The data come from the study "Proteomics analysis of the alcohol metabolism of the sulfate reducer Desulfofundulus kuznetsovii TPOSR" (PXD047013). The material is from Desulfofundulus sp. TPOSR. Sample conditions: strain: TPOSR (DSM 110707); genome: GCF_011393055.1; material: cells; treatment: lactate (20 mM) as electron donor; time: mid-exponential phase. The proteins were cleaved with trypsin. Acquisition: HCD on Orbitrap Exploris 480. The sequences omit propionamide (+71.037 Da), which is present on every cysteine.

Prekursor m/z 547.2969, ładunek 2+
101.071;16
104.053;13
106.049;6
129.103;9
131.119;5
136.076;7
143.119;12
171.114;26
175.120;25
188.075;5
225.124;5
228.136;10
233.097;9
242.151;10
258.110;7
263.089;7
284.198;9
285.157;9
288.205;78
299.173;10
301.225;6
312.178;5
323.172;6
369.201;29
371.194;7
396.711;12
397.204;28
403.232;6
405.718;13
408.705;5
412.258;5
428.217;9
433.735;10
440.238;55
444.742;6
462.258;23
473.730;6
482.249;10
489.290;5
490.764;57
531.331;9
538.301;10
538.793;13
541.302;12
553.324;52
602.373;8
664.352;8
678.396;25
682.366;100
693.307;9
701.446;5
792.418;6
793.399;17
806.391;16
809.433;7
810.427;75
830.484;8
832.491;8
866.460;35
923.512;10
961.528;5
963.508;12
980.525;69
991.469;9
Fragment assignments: y2+ = 288.205; y7+ = 866.460; y5+ = 678.396; y1+ = 175.120; b7+ = 806.391; imm(M) = 104.053; y6-NH3++ = 396.711; y7++ = 433.735; b2+ = 228.136; y4+ = 531.331; b3+ = 285.157; y6+ = 809.433; y3+ = 403.232; y6-NH3+ = 792.418
Best candidate: INGMFKDIR
Probability correct: 99%
PTMs: none | Calculated mass: 1092.5750 Da | Error: +3.9 ppm | Bonds covered: 7 of 8 | Precursor neutral mass: 1092.579 Da
Likely interfering peptide: IGLQELAGHR (2+), giving b2+ = 171.114; b3+ = 284.198; y2+ = 312.178; y3+ = 369.201; b4+ = 412.258; y4+ = 440.238; b5+ = 541.302; y5+ = 553.324; y6+ = 682.366; y7+ = 810.427; y8+ = 923.512